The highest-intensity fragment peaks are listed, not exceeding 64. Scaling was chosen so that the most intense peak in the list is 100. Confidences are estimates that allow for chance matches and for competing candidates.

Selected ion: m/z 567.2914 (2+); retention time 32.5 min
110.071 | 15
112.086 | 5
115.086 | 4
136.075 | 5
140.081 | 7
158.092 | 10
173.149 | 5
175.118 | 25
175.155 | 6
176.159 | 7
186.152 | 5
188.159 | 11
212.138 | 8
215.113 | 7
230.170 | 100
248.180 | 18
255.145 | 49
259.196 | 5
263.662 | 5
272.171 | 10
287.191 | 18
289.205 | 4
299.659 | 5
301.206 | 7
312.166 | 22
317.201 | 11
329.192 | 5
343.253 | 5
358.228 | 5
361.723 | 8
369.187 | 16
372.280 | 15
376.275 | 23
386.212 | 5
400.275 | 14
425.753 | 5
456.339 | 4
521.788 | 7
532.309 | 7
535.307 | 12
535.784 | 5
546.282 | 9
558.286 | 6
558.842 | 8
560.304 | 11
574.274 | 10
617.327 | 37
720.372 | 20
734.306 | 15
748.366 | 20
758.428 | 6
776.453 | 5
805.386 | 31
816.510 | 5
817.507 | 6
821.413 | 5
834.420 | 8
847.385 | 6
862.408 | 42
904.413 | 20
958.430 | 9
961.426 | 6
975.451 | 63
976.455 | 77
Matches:
1. [TMT6plex]-GLC[Carbamidomethyl]GMGGPR - almost certain
Chemical formula: C43[13C]4H81N14[15N]O13S2 | Calculated mass: 1132.5684 Da | Precursor mass error: -0.2 ppm | Share of listed intensity explained: 54% | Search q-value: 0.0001 | Measured neutral mass: 1132.568 Da | Order not fixed by the main ion series: none
Peak identities:
m/z 230.170: intact tag
m/z 255.145: y_2-NH3+
m/z 862.408: b_7+
m/z 617.327: b_4+
m/z 805.386: b_6+
m/z 175.118: y_1+
m/z 312.166: y_3-NH3+
m/z 720.372: a_5+
m/z 748.366: b_5+
m/z 287.191: b_1+
m/z 369.187: y_4-NH3+
m/z 734.306: y_7+
m/z 372.280: a_2+
m/z 400.275: b_2+
m/z 560.304: b_3+
m/z 158.092: y_1-NH3+
m/z 574.274: y_6+
m/z 272.171: y_2+
m/z 532.309: a_3+
m/z 558.286: parent-H2O++
m/z 847.385: y_8+
m/z 386.212: y_4+
m/z 112.086: R-NH3 immonium
m/z 329.192: y_3+
m/z 259.196: a_1+

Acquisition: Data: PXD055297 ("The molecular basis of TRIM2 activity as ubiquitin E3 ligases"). Organisms in this study: Homo sapiens and Mus musculus. The protease here was trypsin. Fragmentation used: HCD.